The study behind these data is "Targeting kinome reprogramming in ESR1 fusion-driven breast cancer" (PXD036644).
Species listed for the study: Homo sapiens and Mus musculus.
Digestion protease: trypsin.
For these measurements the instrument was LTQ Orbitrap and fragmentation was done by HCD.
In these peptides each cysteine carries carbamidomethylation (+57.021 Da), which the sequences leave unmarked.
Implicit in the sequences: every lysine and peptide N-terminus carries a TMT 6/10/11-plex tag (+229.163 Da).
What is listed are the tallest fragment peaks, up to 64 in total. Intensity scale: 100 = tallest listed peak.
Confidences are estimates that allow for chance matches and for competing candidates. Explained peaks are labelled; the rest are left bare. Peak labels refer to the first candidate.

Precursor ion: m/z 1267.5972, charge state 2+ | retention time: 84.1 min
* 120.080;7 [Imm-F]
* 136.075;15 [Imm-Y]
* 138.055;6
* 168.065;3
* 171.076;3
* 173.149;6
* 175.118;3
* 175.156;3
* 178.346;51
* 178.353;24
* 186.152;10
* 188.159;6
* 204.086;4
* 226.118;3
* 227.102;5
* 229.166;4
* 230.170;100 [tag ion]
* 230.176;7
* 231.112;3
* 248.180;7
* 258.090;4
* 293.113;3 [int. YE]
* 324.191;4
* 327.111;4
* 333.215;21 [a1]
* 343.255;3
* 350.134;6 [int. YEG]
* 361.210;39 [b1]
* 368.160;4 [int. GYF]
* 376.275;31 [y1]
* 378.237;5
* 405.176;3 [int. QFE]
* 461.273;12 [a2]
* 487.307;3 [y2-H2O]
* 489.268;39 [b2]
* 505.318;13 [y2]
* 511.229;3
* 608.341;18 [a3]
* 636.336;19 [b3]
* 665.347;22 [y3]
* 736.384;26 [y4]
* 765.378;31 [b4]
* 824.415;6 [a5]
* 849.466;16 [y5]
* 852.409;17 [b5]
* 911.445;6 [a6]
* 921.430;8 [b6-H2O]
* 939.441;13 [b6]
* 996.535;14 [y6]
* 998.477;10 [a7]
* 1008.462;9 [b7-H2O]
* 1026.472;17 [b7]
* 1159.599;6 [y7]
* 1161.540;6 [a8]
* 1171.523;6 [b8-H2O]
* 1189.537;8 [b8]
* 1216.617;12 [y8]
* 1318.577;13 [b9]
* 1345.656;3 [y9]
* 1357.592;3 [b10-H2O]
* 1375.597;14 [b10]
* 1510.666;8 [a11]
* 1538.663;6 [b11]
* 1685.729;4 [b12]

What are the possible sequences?
#1 MQFESSSYEGYFLACEK (prob. 99%)